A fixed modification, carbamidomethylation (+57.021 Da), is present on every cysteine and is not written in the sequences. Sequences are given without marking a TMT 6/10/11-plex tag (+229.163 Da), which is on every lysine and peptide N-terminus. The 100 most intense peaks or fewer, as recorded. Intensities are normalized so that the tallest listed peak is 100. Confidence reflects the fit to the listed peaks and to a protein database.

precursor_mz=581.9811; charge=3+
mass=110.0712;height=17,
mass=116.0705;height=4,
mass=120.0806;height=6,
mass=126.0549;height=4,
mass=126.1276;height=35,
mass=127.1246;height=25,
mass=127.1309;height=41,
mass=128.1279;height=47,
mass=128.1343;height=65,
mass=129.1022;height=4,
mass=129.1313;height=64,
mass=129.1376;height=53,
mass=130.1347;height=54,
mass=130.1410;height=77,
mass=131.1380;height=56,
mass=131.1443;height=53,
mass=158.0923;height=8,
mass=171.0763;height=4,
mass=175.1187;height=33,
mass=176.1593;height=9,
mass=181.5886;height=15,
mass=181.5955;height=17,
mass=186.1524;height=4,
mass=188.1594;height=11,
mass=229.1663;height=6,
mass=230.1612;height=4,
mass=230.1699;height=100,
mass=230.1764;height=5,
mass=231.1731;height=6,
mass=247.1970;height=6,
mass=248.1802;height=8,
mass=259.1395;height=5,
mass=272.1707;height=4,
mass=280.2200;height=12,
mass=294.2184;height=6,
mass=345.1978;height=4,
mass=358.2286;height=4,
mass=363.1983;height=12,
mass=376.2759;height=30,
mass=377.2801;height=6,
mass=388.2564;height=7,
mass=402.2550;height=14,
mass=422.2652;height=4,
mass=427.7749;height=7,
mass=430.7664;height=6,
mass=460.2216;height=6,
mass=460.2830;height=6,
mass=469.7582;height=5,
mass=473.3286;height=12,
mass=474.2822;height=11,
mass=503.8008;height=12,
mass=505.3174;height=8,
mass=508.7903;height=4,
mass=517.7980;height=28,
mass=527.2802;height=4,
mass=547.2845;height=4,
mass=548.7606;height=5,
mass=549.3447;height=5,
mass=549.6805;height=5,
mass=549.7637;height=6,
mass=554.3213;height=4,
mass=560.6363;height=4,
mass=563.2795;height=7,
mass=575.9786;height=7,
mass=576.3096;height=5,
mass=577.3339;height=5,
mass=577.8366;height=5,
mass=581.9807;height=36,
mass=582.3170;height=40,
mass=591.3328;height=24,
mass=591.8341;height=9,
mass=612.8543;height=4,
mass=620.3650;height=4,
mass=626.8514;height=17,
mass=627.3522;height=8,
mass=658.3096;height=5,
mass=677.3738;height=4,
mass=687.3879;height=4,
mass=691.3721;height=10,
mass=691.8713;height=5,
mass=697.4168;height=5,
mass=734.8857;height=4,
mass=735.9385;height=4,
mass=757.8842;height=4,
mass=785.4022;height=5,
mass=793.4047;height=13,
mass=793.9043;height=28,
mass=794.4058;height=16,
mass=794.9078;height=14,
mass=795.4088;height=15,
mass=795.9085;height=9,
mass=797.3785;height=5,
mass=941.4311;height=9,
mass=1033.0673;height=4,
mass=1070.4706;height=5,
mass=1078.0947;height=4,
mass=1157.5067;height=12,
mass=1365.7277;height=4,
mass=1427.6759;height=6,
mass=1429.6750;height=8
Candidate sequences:
  KSEGSSFAESTR	99%
Theoretical neutral mass: 1742.9205 Da
Mass error: +0.6 ppm
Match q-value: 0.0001
Observed mass: 1742.921 Da
Marked peaks: 120.0806 (F immonium) | 126.1276 (tag reporter) | 127.1246 (tag reporter) | 127.1309 (tag reporter) | 128.1279 (tag reporter) | 128.1343 (tag reporter) | 129.1313 (tag reporter) | 129.1376 (tag reporter) | 130.1347 (tag reporter) | 130.1410 (tag reporter) | 131.1380 (tag reporter) | 131.1443 (tag reporter) | 158.0923 (y1-NH3) | 175.1187 (y1) | 230.1699 (intact tag) | 231.1731 (intact tag 13C) | 259.1395 (y2-NH3) | 294.2184 (b1++) | 363.1983 (y3) | 402.2550 (b3++) | 430.7664 (b4++) | 474.2822 (b5++) | 508.7903 (b6-H2O++) | 517.7980 (b6++) | 563.2795 (y5) | 575.9786 (p-H2O+++) | 576.3096 (p-H2O+++ 13C) | 581.9807 (p+++) | 582.3170 (p+++ 13C) | 591.3328 (b7++) | 591.8341 (b7++ 13C) | 626.8514 (b8++) | 627.3522 (b8++ 13C) | 691.3721 (b9++) | 691.8713 (b9++ 13C) | 734.8857 (b10++) | 797.3785 (y7) | 941.4311 (y9) | 1070.4706 (y10) | 1157.5067 (y11)

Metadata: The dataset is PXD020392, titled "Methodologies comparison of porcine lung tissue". Sample species: Sus scrofa domesticus. The sample: material: lung tissue; tmt mix: control and hydrogen sulfide inhalation lung samples; fraction: fraction 4. For digestion, trypsin was used. The spectra come from Orbitrap Fusion Lumos, and fragmentation was by HCD.